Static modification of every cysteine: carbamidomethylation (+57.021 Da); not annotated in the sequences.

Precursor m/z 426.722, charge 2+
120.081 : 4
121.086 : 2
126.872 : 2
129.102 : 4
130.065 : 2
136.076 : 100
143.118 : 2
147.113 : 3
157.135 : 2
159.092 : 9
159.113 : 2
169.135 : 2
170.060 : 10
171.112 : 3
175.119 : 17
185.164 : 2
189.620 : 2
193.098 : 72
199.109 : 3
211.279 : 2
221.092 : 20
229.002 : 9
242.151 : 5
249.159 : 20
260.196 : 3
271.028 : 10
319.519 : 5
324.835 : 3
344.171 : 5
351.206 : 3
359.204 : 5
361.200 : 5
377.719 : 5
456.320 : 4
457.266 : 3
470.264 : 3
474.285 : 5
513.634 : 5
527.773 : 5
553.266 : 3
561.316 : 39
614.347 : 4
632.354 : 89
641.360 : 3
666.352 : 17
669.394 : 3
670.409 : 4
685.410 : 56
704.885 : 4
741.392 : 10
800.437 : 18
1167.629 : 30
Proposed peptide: GYASLWR
How sure: 0.95
PTMs: none
Chemical formula: C40H57N11O10
Matched intensity: 56%
Precursor neutral mass: 851.429 Da
Residues whose order the peaks leave open: G1-Y2
Fragment ions:
136.076 → imm. Y
159.092 → imm. W
175.119 → y_1
193.098 → a_2
221.092 → b_2
344.171 → y_2-NH3
361.200 → y_2
474.285 → y_3
561.316 → y_4
614.347 → y_5-H2O
632.354 → y_5

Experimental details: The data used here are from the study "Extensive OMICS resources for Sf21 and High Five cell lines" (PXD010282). The study covers Spodoptera frugiperda and Trichoplusia ni. Conditions of this sample: strain: High Five; material: cells; extract: tryptic peptides, high pH reversed-phase prefractionated; method: MaxQuant Andromeda peak list, HCD FTMS. Cleavage enzyme: trypsin. The peak lists were processed by MaxQuant, which moves fragments of known charge to their 1+ m/z.